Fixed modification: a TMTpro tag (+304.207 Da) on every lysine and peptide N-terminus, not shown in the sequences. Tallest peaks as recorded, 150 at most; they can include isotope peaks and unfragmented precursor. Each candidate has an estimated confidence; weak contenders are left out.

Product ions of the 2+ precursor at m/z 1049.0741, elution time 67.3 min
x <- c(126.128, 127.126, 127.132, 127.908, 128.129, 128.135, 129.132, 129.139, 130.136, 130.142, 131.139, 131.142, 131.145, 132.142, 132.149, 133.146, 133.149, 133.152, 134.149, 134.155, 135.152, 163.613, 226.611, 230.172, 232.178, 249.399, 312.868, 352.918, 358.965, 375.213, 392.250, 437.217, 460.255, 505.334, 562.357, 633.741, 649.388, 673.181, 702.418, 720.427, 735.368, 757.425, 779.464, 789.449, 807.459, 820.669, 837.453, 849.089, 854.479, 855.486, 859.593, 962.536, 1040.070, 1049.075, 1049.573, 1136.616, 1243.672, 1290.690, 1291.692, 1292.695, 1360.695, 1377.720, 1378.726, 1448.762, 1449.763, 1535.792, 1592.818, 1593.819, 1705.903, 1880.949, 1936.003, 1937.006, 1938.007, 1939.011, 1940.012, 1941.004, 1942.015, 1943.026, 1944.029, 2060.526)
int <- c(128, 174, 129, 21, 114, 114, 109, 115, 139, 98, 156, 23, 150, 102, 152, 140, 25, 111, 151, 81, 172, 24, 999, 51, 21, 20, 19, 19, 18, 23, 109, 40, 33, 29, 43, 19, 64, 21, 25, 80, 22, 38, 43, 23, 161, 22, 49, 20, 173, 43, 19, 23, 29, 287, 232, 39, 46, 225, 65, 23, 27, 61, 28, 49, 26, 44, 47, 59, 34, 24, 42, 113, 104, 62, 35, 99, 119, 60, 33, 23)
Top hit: SIGSASPGPGQPPLSSPTR
Certainty: near certain, 99%
Theoretical neutral mass: 2096.1187 Da | Matched intensity: 69% | Backbone bonds with an ion: 10 of 18 | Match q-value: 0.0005 | From protein: Palmitoyltransferase ZDHHC5 (Zdhhc5, Q8VDZ4) | Position in protein: 679-697 | Stretches of unproven order: P7-G8, P9-Q11, P13-S15, S16-R19
Fragment ions:
precursor++: 1049.08
precursor++ isotope: 1049.57
y13: 1290.69
tag reporter: 127.13
y8: 854.48
tag reporter: 135.15
b6: 807.46
tag reporter: 131.14
tag reporter: 132.15
tag reporter: 134.15
tag reporter: 131.15
tag reporter: 133.15
tag reporter: 130.14
tag reporter: 127.13
tag reporter: 126.13
tag reporter: 129.14
tag reporter: 128.14
tag reporter: 128.13
tag reporter: 133.15
tag reporter: 129.13
b1: 392.25
tag reporter: 132.14
tag reporter: 130.14
tag reporter: 134.16
b5: 720.43
y13 isotope: 1291.69
b4: 649.39
y14: 1377.72
y17 isotope: 1593.82
y15: 1448.76
y8-NH3: 837.45
y17: 1592.82
b11: 1243.67
y16: 1535.79
a6: 779.46
y8 isotope: 855.49
b3: 562.36
PGPGQ internal: 437.22
y11: 1136.62
y7: 757.43
y18: 1705.90
y4: 460.26
b2: 505.33
precursor-H2O++: 1040.07
y14 isotope: 1378.73
y14-NH3: 1360.70
y15 isotope: 1449.76
b5-H2O: 702.42
tag reporter: 133.15
y13 2nd isotope: 1292.70
tag reporter: 131.14
b6-H2O: 789.45

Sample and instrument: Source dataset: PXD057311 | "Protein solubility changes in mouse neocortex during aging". The sample originates from Mus musculus. Conditions of this sample: run type: fraction series; material: neocortex; fraction: basic pH fraction 64. The digest was prepared with trypsin. For these measurements the instrument was Orbitrap Exploris 480 and fragmentation was done by HCD.